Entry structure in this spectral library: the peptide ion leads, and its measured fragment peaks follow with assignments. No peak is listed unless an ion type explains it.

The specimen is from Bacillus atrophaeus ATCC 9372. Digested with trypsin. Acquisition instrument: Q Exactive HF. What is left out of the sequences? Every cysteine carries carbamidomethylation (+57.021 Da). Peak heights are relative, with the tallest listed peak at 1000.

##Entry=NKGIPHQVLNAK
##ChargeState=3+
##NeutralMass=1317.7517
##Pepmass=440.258
101.0713 | 91 Imm-Q
110.0715 | 467 Imm-H
129.1022 | 1000 y1-H2O
130.0864 | 214 y1-NH3
147.1127 | 461 y1
198.1241 | 72 b4-H2O++
218.1499 | 143 y2
226.1182 | 161 b2-NH3
228.1331 | 99 int QV
235.1193 | 246 int PH
243.1452 | 48 b2
315.1663 | 94 y3-NH3
324.1860 | 88 b6++
327.2024 | 54 int VLN
332.1921 | 165 y3
363.1793 | 78 int PHQ
379.6975 | 60 b7-NH3++
388.2128 | 133 b7++
405.2354 | 266 y7++
413.2512 | 156 b4
434.5830 | 87 p-NH3+++
445.2716 | 153 y4
453.7610 | 909 y8++
493.2786 | 48 b5-NH3
510.2984 | 70 b5
538.8155 | 166 y10++
544.3480 | 245 y5
602.8604 | 114 y11++
647.3685 | 89 b6
655.3770 | 217 y6-NH3
672.4074 | 314 y6
809.4555 | 91 y7
906.5175 | 156 y8
Confidence: high

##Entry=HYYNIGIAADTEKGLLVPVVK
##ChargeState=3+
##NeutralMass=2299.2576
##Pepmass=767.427
169.1330 | 127 int VP-CO
197.1278 | 216 int VP
228.1695 | 98 y2-H2O
246.1804 | 463 y2
273.1341 | 592 a2
278.1135 | 104 int YN
284.1964 | 93 int IGI
296.1960 | 181 int VPV
301.1288 | 829 b2
374.6733 | 70 b6++
441.1738 | 82 int YYN
442.3014 | 1000 y4
446.1823 | 234 b3-H2O
448.2149 | 62 int YNIG
464.1924 | 101 b3
476.8303 | 124 y9++
541.3666 | 131 y5
578.2371 | 165 b4
654.4507 | 86 y6
663.3191 | 91 a5
691.3168 | 281 b5
720.4258 | 71 y14++
748.3423 | 357 b6
761.4204 | 52 p-H2O+++
761.7534 | 116 p-NH3+++
805.4778 | 177 y16++
823.9039 | 118 b15++
824.5575 | 400 y8
833.4229 | 76 a7
861.4207 | 361 b7
880.4380 | 116 b16++
919.0342 | 73 y18++
929.9780 | 107 b17++
932.4633 | 230 b8
952.6467 | 165 y9
1000.5773 | 186 y19++
1003.4927 | 116 b9
1082.0914 | 91 y20++
1118.5149 | 127 b10
1348.6173 | 151 b12
1368.7883 | 115 y13
1439.8391 | 162 y14
1609.9282 | 81 y16
Confidence: high

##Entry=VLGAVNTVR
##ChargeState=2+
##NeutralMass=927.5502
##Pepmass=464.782
72.0812 | 784 Imm-V
74.0604 | 28 Imm-T
86.0967 | 814 Imm-L/I
112.0867 | 34 Imm-R-NH3
158.0923 | 48 y1-NH3
175.1183 | 430 y1
185.1643 | 970 a2
213.1592 | 248 b2
242.1498 | 48 int LGA
270.1797 | 153 b3
375.2323 | 56 y3
455.7799 | 31 p-H2O++
489.2742 | 175 y4
588.3449 | 142 y5
659.3818 | 84 y6
716.4034 | 1000 y7
829.4911 | 63 y8
Confidence: high